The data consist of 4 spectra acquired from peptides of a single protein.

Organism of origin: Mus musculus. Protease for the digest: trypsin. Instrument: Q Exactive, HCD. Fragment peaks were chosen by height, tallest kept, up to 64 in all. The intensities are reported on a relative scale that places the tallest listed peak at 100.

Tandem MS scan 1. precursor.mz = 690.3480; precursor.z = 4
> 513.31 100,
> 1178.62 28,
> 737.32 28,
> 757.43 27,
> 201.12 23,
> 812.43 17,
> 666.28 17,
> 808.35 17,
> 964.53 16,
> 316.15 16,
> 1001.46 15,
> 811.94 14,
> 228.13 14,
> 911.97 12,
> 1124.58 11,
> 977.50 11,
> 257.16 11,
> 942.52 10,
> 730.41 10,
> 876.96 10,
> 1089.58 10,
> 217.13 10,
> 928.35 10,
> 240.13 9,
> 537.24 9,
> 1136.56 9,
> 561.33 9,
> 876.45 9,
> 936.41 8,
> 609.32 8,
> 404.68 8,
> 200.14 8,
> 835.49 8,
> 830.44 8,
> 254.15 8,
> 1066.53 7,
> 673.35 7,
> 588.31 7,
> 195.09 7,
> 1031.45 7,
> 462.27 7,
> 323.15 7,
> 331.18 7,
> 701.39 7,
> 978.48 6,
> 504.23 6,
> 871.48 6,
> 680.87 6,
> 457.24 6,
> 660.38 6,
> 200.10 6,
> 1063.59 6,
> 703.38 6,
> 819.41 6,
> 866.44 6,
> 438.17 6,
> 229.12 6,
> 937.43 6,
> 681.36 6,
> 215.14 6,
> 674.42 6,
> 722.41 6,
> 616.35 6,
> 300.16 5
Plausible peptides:
1. GHQDVEAAQAEYVEK[Methyl]FANPFPAAVR | good, 85%
2. none of these | speculative, 15%
Fragment annotation: 513.31 y5 | 737.32 b7 | 757.43 y7 | 201.12 int VE-CO | 812.43 y14(2+) isotope | 666.28 b6 | 808.35 b8 | 1001.46 b18(2+) | 811.94 y14(2+) | 911.97 y16(2+) | 257.16 y5(2+) | 942.52 y9 | 730.41 y13(2+) | 876.96 y15(2+) isotope | 1089.58 y10 | 240.13 int PAA | 537.24 b5 | 876.45 y15(2+) | 936.41 b9 | 404.68 b8(2+) | 195.09 b2 | 323.15 b3 | 504.23 b10(2+) | 871.48 y8 | 680.87 y12(2+) | 660.38 y6 | 200.10 int AQ | 438.17 b4 | 229.12 int VE | 616.35 y11(2+) | 300.16 int VEA

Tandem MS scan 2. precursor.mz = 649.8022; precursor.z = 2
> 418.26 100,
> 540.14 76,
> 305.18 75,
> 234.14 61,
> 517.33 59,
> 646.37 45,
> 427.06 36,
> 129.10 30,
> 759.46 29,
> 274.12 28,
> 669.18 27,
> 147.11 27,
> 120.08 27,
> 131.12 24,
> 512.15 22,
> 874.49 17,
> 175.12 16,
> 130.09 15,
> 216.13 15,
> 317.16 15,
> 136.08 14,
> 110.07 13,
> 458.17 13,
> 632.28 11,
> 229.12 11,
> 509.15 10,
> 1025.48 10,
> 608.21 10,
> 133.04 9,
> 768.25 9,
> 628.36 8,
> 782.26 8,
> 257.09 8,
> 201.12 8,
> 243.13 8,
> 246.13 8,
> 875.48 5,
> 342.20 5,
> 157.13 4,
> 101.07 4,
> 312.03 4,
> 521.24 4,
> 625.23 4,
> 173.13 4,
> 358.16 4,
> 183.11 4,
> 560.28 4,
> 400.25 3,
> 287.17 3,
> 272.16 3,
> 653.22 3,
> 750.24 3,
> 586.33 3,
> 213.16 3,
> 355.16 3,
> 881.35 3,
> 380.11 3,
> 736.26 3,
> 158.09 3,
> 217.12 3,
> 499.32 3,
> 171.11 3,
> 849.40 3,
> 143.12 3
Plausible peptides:
1. IC[Carbamidomethyl]C[Trioxidation]DLEVLASK | good, 90%
Fragment annotation: 418.26 y4 | 540.14 b4 | 305.18 y3 | 234.14 y2 | 517.33 y5 | 646.37 y6 | 427.06 int C[Carbamidomethyl]C[Trioxidation]D | 129.10 y1-H2O | 759.46 y7 | 274.12 b2 | 147.11 y1 | 512.15 a4 | 874.49 y8 | 130.09 y1-NH3 | 216.13 y2-H2O | 229.12 int DL | 509.15 int C[Trioxidation]DLE | 1025.48 y9 | 133.04 imm(C(cam)) | 628.36 y6-H2O | 782.26 b6 | 201.12 int DL-CO | 243.13 int LE | 246.13 a2 | 342.20 int LEV | 312.03 int C[Carbamidomethyl]C[Trioxidation] | 625.23 a5 | 358.16 int DLE | 400.25 y4-H2O | 287.17 y3-H2O | 272.16 int LAS | 653.22 b5 | 213.16 int VL | 380.11 int C[Trioxidation]DL | 217.12 y2-NH3 | 499.32 y5-H2O

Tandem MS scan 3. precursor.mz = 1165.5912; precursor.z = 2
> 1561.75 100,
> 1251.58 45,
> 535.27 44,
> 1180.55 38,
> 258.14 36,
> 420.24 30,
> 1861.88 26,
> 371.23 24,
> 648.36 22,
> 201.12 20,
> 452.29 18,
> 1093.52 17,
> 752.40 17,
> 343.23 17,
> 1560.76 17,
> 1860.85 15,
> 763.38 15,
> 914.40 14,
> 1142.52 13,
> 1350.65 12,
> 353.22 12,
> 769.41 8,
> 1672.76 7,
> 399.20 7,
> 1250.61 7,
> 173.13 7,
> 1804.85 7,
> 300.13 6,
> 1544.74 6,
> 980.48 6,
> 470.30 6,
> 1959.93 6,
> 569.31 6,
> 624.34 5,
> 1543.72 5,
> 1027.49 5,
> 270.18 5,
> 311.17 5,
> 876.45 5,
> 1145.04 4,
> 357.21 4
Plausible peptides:
1. TVGIVGNQPNVASGC[Carbamidomethyl]LDIN[Deamidated]SSVK | firm, 99%
Fragment annotation: 1561.75 y15 | 1251.58 y12 | 535.27 y5 | 1180.55 y11 | 258.14 b3 | 420.24 y4 | 371.23 b4 | 648.36 y6 | 201.12 b2 | 452.29 b5-H2O | 1093.52 y10 | 752.40 b8-NH3 | 343.23 a4 | 1860.85 y18 | 763.38 y7 | 1350.65 y13 | 353.22 b4-H2O | 769.41 b8 | 1672.76 y16-NH3 | 399.20 int VGNQ | 173.13 a2 | 300.13 int GNQ | 1544.74 y15-NH3 | 980.48 y19(2+) | 470.30 b5 | 1959.93 y19 | 1543.72 y15-H2O | 270.18 int VGI | 311.17 int PNV

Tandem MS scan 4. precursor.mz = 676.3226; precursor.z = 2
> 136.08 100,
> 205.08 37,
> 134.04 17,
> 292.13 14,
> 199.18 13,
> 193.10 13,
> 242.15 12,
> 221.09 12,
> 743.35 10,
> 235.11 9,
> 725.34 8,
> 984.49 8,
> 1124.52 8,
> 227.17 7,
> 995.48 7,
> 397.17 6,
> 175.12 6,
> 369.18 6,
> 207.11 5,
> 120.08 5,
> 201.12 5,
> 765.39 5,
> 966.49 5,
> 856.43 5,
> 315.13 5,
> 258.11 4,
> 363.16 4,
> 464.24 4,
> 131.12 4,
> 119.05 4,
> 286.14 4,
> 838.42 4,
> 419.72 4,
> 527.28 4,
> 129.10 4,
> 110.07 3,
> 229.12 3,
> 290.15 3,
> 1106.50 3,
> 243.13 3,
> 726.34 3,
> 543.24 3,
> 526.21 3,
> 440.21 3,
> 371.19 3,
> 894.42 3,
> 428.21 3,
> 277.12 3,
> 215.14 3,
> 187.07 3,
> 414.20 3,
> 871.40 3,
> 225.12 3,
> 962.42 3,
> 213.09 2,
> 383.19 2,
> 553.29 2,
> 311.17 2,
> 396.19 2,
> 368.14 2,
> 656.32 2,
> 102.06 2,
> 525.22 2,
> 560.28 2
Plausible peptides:
1. IQEGVESLAGYAD | firm, 99%
Fragment annotation: 136.08 imm(Y) | 205.08 y2 | 134.04 y1 | 292.13 int AGY | 193.10 int GY-CO | 242.15 b2 | 221.09 int GY | 743.35 b7 | 235.11 int YA | 725.34 b7-H2O | 984.49 b10 | 207.11 int YA-CO | 201.12 int SL | 966.49 b10-H2O | 856.43 b8 | 315.13 int QEG | 258.11 int QE | 363.16 int AGYA | 286.14 int EGV | 838.42 b8-H2O | 527.28 b5 | 229.12 int VE | 371.19 b3 | 428.21 b4 | 187.07 y2-H2O | 414.20 int QEGV | 225.12 b2-NH3 | 368.14 y3 | 656.32 b6 | 102.06 imm(E)

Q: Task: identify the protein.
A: Propionyl-CoA carboxylase beta chain, mitochondrial (Pccb, Q99MN9).

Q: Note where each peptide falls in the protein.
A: IQEGVESLAGYAD (168-180), TVGIVGNQPNVASGCLDINSSVK (353-375), GHQDVEAAQAEYVEKFANPFPAAVR (477-501), ICCDLEVLASK (517-527).

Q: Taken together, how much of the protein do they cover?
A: In residues: 72 of 541, or 13%.